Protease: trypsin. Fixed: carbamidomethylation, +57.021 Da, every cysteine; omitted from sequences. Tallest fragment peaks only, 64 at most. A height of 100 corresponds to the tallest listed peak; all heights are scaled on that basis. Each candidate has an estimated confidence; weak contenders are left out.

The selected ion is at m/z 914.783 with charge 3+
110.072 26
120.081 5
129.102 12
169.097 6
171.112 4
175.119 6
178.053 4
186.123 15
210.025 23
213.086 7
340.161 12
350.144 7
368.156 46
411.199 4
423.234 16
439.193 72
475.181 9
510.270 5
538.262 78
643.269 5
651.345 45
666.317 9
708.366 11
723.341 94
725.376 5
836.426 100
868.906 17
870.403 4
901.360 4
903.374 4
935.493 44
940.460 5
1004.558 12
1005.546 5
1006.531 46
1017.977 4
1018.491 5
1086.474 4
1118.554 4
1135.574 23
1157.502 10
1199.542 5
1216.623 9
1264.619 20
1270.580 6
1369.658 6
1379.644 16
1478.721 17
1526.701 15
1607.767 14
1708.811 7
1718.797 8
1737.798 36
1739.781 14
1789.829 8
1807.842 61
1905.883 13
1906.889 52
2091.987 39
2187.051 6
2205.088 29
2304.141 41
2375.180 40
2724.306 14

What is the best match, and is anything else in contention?
  (ac)-STHAVIGKPAPDFDEEAVLGQDFTR: 0.99

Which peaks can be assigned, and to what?
y7 = 836.43 | y6 = 723.34 | b5 = 538.26 | b4 = 439.19 | b17 = 1807.84 | b3 = 368.16 | y9 = 1006.53 | b6 = 651.35 | y8 = 935.49 | y21 = 2304.14 | y22 = 2375.18 | y19 = 2091.99 | b21 = 2205.09 | immonium H = 110.07 | y10 = 1135.57 | y11 = 1264.62 | b14 = 1478.72 | b16(2+) = 868.91 | y12 = 1379.64 | y3 = 423.23 | y13 = 1526.70 | int(GK) = 186.12 | b15 = 1607.77 | b10 = 1004.56 | a3 = 340.16 | b7 = 708.37 | int(PDFD) = 475.18 | y5 = 666.32 | b12 = 1216.62 | b16-18 = 1718.80 | b17-18 = 1789.83 | b3-18 = 350.14 | b2-18 = 213.09 | y1 = 175.12 | b21-18 = 2187.05 | int(PA) = 169.10 | a5 = 510.27 | int(PAPDFD) = 643.27 | immonium F = 120.08 | y18(2+) = 1017.98 | int(AV) = 171.11 | y10-17 = 1118.55 | a4 = 411.20

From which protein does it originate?
thioredoxin-dependent peroxiredoxin (ACA1_259510, L8GF83), residues 2 to 26.

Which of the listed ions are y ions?
y1, y3, y5, y6, y7, y8, y9, y10, y11, y12, y13, y18, y19, y21 and y22.

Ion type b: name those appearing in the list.
b3, b4, b5, b6, b7, b10, b12, b14, b15, b16, b17 and b21.

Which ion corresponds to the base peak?
That peak, m/z 836.426, is y7: the last 7 residues (LGQDFTR), charge 1+.